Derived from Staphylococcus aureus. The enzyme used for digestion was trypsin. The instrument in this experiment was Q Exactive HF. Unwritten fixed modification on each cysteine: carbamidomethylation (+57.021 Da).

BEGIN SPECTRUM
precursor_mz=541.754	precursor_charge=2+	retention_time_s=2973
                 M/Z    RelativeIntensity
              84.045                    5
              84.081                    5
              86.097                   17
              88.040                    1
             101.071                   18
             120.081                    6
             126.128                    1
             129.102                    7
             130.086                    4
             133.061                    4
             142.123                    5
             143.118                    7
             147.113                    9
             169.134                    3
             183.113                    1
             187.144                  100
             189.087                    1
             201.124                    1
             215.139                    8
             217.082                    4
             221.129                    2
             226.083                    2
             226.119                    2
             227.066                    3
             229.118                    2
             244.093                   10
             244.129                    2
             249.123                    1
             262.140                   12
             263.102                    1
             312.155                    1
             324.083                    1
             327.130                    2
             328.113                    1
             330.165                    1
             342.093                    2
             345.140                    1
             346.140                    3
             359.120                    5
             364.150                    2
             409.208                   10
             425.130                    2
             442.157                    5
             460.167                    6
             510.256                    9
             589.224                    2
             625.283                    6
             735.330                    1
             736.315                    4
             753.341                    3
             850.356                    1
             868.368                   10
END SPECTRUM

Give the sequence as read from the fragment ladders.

The precursor is at m/z 541.754, its charge is 2+, and its neutral mass is 1081.493 Da.

In the y series, reading runs from the C-terminus and begins at water plus a proton (19.018):
y1 147.113: +128.095 = K
y2 262.140: +115.027 = D
y3 409.208: +147.068 = F
y4 510.256: +101.048 = T
y5 625.283: +115.027 = D
y6 753.341: +128.058 = Q
y7 868.368: +115.027 = D
From the last y ion to the intact peptide (MH+): 214.13 = a gap consistent with L/I + T

b series from the N-terminal end, starting value H+ (1.007):
b2 215.139: +214.132 = a gap consistent with L/I + T
b3 330.165: +115.026 = D

So far the sequence reads [214.132 Da]DQDTFDK, with masses in place of the unread parts.

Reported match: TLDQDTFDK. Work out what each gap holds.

TL weighs 214.132, for the gap of 214.132.
Total: 1081.493 Da calculated, 1081.493 Da from the precursor.

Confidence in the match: 99%
Fragment matches: 84.045 [Imm-Q-NH3], 84.081 [Imm-K-NH3], 86.097 [Imm-L/I], 88.040 [Imm-D], 101.071 [Imm-Q], 120.081 [Imm-F], 129.102 [y1-H2O], 130.086 [y1-NH3], 147.113 [y1], 187.144 [a2], 189.087 [internal DT-CO], 201.124 [internal LD-CO], 215.139 [b2], 217.082 [internal DT], 221.129 [internal TF-CO], 229.118 [internal LD], 244.093 [internal DQ], 244.129 [y2-H2O], 249.123 [internal TF], 262.140 [y2], 263.102 [internal FD], 312.155 [b3-H2O], 327.130 [internal QDT-H2O], 330.165 [b3], 345.140 [internal QDT], 346.140 [internal DTF-H2O], 359.120 [internal DQD], 364.150 [internal DTF], 409.208 [y3], 460.167 [internal DQDT], 510.256 [y4], 625.283 [y5], 735.330 [y6-H2O], 736.315 [y6-NH3], 753.341 [y6], 850.356 [y7-H2O], 868.368 [y7]